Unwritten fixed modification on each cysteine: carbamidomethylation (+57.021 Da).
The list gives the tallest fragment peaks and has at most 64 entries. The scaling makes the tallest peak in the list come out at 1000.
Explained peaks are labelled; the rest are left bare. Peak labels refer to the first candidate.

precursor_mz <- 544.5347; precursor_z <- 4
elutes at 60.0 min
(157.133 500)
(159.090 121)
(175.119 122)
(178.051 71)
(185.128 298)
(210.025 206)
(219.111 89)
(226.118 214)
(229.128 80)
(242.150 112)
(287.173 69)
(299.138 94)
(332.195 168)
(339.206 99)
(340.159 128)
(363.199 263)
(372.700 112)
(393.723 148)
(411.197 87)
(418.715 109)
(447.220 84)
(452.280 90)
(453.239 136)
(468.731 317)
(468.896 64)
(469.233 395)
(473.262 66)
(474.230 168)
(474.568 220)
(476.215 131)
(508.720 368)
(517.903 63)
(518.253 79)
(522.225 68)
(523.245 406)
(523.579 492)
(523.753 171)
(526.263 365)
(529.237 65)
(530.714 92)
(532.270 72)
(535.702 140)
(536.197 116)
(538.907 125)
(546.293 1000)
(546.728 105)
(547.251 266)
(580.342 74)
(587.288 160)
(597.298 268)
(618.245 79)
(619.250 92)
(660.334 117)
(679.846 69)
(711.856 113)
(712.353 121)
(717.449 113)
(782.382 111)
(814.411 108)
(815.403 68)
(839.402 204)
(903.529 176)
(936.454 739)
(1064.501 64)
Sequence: no peptide assigned
Observed mass: 2174.110 Da

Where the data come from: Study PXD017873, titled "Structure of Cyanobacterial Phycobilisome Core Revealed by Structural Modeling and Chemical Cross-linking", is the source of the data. Sample organism: Synechocystis sp. PCC 6803 substr. GT-S. The study aims to model the structure of the cyanobacterial phycobilisome core and its coupling to the photosystems. Isolated phycobilisome core preparations were cross-linked with an isotope-coded cross-linker, and the cross-links were identified by mass spectrometry. The cross-link restraints were combined with homology modeling. Sample conditions: treatment: BS3 chemical cross-linking. The digest was prepared with trypsin. Mass spectrometer used: Q Exactive HF.